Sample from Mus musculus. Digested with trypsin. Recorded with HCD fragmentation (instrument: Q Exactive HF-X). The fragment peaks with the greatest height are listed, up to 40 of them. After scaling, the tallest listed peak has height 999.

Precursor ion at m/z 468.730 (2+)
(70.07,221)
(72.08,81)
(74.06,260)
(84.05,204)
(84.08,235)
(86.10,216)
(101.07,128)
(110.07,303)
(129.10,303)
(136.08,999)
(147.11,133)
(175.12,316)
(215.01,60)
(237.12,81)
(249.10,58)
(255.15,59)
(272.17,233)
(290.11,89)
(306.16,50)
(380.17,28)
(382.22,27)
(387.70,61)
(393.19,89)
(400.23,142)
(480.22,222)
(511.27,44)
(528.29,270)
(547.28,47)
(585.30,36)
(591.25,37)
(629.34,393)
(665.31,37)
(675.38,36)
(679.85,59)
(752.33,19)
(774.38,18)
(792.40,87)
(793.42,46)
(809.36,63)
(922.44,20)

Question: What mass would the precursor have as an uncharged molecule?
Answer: 935.445 Da. Working: subtract the proton mass 1.00728 from the m/z, then multiply by 2.

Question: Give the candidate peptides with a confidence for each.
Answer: GSYTQQPR
Match probability: 99%

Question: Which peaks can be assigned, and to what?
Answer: 70.07 (P immonium), 74.06 (T immonium), 84.05 (Q-NH3 immonium), 101.07 (Q immonium), 136.08 (Y immonium), 175.12 (y(1)), 255.15 (y(2)-NH3), 272.17 (y(2)), 290.11 (b(3)-H2O), 382.22 (y(3)-H2O), 387.70 (y(6)-H2O++), 400.23 (y(3)), 511.27 (y(4)-NH3), 528.29 (y(4)), 629.34 (y(5)), 774.38 (y(6)-H2O), 792.40 (y(6))
Probable co-eluting peptide: TNQHLGSGQSSMR, charge 3, m/z 468.22; its peaks: 306.16 (y(2)), 393.19 (y(3)), 480.22 (y(4)), 665.31 (y(6)), 752.33 (y(7)), 809.36 (y(8)), 922.44 (y(9))